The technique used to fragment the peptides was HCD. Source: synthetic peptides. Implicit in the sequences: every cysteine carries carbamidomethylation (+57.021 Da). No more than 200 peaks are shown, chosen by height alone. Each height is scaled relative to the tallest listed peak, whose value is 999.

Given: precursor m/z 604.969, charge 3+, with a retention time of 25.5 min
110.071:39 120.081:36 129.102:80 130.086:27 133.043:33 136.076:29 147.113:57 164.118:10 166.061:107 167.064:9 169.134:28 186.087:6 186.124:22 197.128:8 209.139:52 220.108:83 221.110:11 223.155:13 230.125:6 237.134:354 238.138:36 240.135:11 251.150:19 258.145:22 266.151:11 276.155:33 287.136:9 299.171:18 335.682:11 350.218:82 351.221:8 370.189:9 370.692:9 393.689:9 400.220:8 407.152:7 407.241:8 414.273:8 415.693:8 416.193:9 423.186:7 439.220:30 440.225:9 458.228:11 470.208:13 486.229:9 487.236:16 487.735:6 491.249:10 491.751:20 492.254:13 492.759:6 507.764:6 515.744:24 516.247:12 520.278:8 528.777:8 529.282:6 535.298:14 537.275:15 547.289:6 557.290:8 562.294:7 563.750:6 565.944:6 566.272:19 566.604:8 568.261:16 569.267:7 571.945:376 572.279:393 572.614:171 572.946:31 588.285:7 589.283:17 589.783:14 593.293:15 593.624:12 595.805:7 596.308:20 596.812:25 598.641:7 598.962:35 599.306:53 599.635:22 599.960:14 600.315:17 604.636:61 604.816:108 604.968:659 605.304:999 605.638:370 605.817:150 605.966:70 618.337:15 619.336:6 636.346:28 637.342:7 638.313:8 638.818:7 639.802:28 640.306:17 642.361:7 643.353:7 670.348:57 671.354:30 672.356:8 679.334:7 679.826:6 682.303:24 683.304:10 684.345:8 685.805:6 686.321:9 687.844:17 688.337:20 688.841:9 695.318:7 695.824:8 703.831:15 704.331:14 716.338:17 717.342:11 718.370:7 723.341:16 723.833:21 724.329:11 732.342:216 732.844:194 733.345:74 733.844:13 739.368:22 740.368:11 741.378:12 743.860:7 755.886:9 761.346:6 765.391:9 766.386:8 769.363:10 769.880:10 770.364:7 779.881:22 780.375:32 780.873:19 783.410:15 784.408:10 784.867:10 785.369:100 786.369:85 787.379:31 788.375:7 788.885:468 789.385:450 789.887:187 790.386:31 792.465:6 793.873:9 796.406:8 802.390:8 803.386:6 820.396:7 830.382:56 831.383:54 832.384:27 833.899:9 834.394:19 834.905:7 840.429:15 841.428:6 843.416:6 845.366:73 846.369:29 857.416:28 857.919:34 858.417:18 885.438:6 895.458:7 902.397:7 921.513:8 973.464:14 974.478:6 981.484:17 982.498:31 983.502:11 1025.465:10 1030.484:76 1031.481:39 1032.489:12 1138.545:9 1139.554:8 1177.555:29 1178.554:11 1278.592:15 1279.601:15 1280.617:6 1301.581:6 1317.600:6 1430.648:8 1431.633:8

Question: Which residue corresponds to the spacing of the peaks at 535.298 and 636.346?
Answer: Gap of 101.048 observed, consistent with residue mass 101.048 for threonine (T).

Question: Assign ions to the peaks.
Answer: 147.113 -> y1 | 276.155 -> y2 | 439.220 -> y3 | 568.261 -> y4 | 682.303 -> y5 | 845.366 -> y6 | 423.186 -> y6++ | 973.464 -> y7 | 487.236 -> y7++ | 1030.484 -> y8 | 515.744 -> y8++ | 1177.555 -> y9 | 589.283 -> y9++ | 1278.592 -> y10 | 639.802 -> y10++ | 703.831 -> y11++ | 732.342 -> y12++ | 788.885 -> y13++ | 857.416 -> y14++ | 571.945 -> y14+++ | 237.134 -> b2 | 350.218 -> b3 | 407.241 -> b4 | 535.298 -> b5 | 636.346 -> b6 | 783.410 -> b7 | 840.429 -> b8 | 687.844 -> b12++ | 833.899 -> b14++ | 129.102 -> y1-H2O | 130.086 -> y1-NH3 | 258.145 -> y2-H2O | 695.318 -> y11-NH3++ | 723.341 -> y12-H2O++ | 723.833 -> y12-NH3++ | 779.881 -> y13-H2O++ | 780.375 -> y13-NH3++ | 618.337 -> b6-H2O | 557.290 -> b10-H2O++ | 679.334 -> b12-NH3++ | 209.139 -> a2 | 598.962 -> prec-H2O+++ | 604.968 -> prec+++ | 186.087 -> internal-GQ | 186.124 -> internal-GK | 223.155 -> internal-HI-CO | 251.150 -> internal-HI | 287.136 -> internal-GQT | 299.171 -> internal-IGQ | 400.220 -> internal-IGQT | 110.071 -> imm. H | 120.081 -> imm. F | 136.076 -> imm. Y | 238.138 -> b2 iso1 | 351.221 -> b3 iso1 | 440.225 -> y3 iso1 | 487.735 -> y7++ iso1 | 516.247 -> y8++ iso1 | 569.267 -> y4 iso1 | 572.279 -> y14+++ iso1 | 572.614 -> y14+++ iso2 | 572.946 -> y14+++ iso3 | 589.783 -> y9++ iso1 | 605.304 -> prec+++ iso1 | 605.638 -> prec+++ iso2 | 619.336 -> b6-H2O iso1 | 640.306 -> y10++ iso1 | 683.304 -> y5 iso1 | 695.824 -> y11-NH3++ iso1 | 704.331 -> y11++ iso1 | 724.329 -> y12-NH3++ iso1 | 732.844 -> y12++ iso1 | 733.345 -> y12++ iso2 | 733.844 -> y12++ iso3 | 780.873 -> y13-NH3++ iso1 | 784.408 -> b7 iso1 | 789.385 -> y13++ iso1 | 789.887 -> y13++ iso2 | 790.386 -> y13++ iso3 | 841.428 -> b8 iso1 | 846.369 -> y6 iso1 | 857.919 -> y14++ iso1 | 858.417 -> y14++ iso2 | 1031.481 -> y8 iso1 | 1032.489 -> y8 iso2 | 1178.554 -> y9 iso1 | 1279.601 -> y10 iso1

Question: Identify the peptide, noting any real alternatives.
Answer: VHIGQTFGKYNEYEK 99%